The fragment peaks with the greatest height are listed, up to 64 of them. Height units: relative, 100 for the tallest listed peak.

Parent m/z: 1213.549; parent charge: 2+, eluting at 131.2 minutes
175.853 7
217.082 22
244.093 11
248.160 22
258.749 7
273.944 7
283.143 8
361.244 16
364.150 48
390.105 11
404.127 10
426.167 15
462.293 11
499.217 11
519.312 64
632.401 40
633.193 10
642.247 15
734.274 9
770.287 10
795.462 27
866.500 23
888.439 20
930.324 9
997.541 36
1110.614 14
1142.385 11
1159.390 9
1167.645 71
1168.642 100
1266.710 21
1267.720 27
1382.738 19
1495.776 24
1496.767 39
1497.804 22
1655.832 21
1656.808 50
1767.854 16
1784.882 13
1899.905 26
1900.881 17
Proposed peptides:
1. TDFYDQC[Carbamidomethyl]N[Deamidated]DVGLMAYLGTITK: fair, 65%
2. TDFYDQC[Carbamidomethyl]NDVGLMAYLGTITK as its M+1 isotope: speculative, 20%
Either deamidation, or the instrument picked a heavier isotope.
Explained peaks (first sequence): 248.160 y_2, 361.244 y_3, 462.293 y_4, 519.312 y_5, 632.401 y_6, 795.462 y_7, 866.500 y_8, 997.541 y_9, 1110.614 y_10, 1167.645 y_11, 1266.710 y_12, 1496.767 y_14, 1656.808 y_15, 1784.882 y_16, 1899.905 y_17, 217.082 b_2, 364.150 b_3, 642.247 b_5, 770.287 b_6, 930.324 b_7, 1767.854 y_16-NH3, 1142.385 b_9-H2O, 244.093 int(DQ), 404.127 int(DQC[Carbamidomethyl]), 426.167 int(DFY), 1168.642 y_11 isotope, 1267.720 y_12 isotope

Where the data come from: This sample is of Cricetulus griseus origin. Sample conditions: strain: CHO-K1 (monoclonal antibody producing); material: cells; medium: SFM-II; treatment: 37 °C (no shift). Proteins were digested with trypsin. Mass spectrometer Orbitrap Eclipse, fragmentation HCD.